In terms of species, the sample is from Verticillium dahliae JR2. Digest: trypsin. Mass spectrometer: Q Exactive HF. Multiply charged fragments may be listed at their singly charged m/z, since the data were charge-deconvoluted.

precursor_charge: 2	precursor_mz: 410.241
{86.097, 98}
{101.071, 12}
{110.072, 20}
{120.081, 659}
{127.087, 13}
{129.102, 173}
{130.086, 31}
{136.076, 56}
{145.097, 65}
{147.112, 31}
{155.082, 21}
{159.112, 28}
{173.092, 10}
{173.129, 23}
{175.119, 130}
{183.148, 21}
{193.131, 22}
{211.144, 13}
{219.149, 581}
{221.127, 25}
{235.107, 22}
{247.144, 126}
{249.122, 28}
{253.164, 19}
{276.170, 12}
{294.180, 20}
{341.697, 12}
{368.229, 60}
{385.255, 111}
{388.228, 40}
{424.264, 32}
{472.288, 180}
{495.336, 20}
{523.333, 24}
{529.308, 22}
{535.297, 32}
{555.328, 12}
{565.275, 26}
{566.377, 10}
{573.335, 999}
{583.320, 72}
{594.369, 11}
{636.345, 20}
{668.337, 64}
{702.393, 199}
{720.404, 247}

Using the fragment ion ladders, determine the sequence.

A precursor at m/z 410.241 with charge 2+ means a neutral mass of 818.467 Da.

We read the y series from the C-terminus, starting from water plus a proton (19.018):
y1 175.119: +156.101 = R
y3 385.255: +210.136 = tentatively L/I + P, order unknown
y4 472.288: +87.033 = S
y5 573.335: +101.047 = T
y6 720.404: +147.069 = F
Subtracting the last y ion from MH+: 99.07 = V

Partial sequence: VFTS[gap 210.136]R.

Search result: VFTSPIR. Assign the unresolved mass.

The gap of 210.136 is PI, calculated 210.137.
Calculated mass 818.465 Da; observed 818.467 Da.

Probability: 0.99
Peak identities: 175.119 y1, 385.255 y3, 472.288 y4, 573.335 y5, 720.404 y6, 247.144 b2, 368.229 y3-NH3, 555.328 y5-H2O, 702.393 y6-H2O, 219.149 a2, 183.148 internal-PI-CO, 211.144 internal-PI, 221.127 internal-FT-CO, 249.122 internal-FT, 86.097 L/I immonium, 120.081 F immonium